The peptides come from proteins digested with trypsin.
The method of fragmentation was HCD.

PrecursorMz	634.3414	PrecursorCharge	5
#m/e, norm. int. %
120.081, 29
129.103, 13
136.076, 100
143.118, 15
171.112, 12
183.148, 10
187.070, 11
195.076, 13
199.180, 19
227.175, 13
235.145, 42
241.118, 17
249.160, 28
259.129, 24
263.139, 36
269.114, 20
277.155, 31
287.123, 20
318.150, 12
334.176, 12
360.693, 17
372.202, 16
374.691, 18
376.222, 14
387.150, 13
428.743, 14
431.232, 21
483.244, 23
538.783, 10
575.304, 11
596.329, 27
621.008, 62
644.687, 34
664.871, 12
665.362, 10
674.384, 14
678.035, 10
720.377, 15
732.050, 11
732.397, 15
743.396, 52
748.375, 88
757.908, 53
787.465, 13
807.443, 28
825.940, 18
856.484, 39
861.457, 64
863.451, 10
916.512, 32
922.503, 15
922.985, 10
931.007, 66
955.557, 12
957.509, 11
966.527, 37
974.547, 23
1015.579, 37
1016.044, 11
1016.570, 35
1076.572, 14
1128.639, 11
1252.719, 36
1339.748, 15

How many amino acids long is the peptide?
The peptide is 30 residues long.

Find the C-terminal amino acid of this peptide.
Arginine, i.e. R.

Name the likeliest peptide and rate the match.
PHGASQGLLLYVAPLSSHSPSLVLFLNHGR
Certainty: probable

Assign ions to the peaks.
immonium F at 120.081; immonium Y at 136.076; int. GL-CO at 143.118; int. GL at 171.112; int. LL-CO at 199.180; int. LL at 227.175; int. YV-CO at 235.145; int. LY-CO at 249.160; int. YV at 263.139; int. LY at 277.155; b7^2+ at 318.150; int. YVA at 334.176; y6^2+ at 372.202; b8^2+ at 374.691; int. LYV at 376.222; y7^2+ at 428.743; b9^2+ at 431.232; y4 at 483.244; y5 at 596.329; y17^3+ at 621.008; y18^3+ at 644.687; a8 at 720.377; y6 at 743.396; b8 at 748.375; y22^3+ at 807.443; y15^2+ at 825.940; y7 at 856.484; b9 at 861.457; y17-NH3^2+ at 922.503; y17^2+ at 931.007; y8 at 955.557; b10-NH3 at 957.509; y18^2+ at 966.527; b10 at 974.547; y11 at 1252.719; y12 at 1339.748

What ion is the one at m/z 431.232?
The ion at m/z 431.232 is b9^2+, corresponding to the first 9 residues (PHGASQGLL), charge 2+.

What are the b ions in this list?
b7, b8, b9 and b10.

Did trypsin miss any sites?
Zero missed sites.